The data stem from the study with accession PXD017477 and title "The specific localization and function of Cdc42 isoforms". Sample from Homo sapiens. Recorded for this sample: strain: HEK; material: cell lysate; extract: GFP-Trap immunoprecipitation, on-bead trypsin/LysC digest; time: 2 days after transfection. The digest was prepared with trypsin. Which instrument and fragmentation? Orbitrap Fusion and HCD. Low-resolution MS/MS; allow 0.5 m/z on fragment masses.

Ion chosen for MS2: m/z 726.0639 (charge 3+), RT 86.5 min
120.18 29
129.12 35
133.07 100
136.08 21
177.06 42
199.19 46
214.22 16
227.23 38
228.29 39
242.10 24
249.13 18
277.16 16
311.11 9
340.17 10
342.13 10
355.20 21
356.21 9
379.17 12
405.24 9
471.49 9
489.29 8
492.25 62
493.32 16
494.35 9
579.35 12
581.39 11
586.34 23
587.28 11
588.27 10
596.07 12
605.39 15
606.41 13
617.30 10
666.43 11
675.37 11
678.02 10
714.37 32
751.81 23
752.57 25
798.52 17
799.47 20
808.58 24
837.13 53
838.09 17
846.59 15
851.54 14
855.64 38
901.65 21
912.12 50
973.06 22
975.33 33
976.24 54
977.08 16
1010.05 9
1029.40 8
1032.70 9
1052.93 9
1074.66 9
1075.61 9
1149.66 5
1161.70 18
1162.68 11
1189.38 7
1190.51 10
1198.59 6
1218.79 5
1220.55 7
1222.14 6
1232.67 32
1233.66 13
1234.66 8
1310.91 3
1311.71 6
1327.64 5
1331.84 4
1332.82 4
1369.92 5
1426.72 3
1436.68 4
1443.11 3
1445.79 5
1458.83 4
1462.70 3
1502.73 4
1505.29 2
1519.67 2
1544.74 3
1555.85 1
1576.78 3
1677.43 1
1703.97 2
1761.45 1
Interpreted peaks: y4 = 492.25, y5 = 605.39, y7 = 846.59, y9 = 1074.66, y10 = 1161.70, y10++ = 581.39, y11 = 1232.67, y11++ = 617.30, y12 = 1331.84, y13 = 1445.79, y14 = 1502.73, y14++ = 751.81, y15++ = 808.58, y16++ = 837.13, y17++ = 901.65, b2 = 129.12, b3 = 228.29, y15-H2O++ = 799.47, b15-NH3 = 1426.72, y18++ or y8 = 975.33, immonium F = 120.18, immonium Y = 136.08, y4 M+1 = 493.32, y10 M+1 = 1162.68, y11 M+1 = 1233.66, y12 M+1 = 1332.82
Sequence: GAVFEGLGNVASVELKIPGYR (very strong)
Calculated mass: 2175.1688 Da | Mass error: +0.5 ppm | Explained intensity: 36% | Backbone bonds with an ion: 14 of 20 | Order taken from the database: G1-A2, V13-E14, L15-K16, P18-R21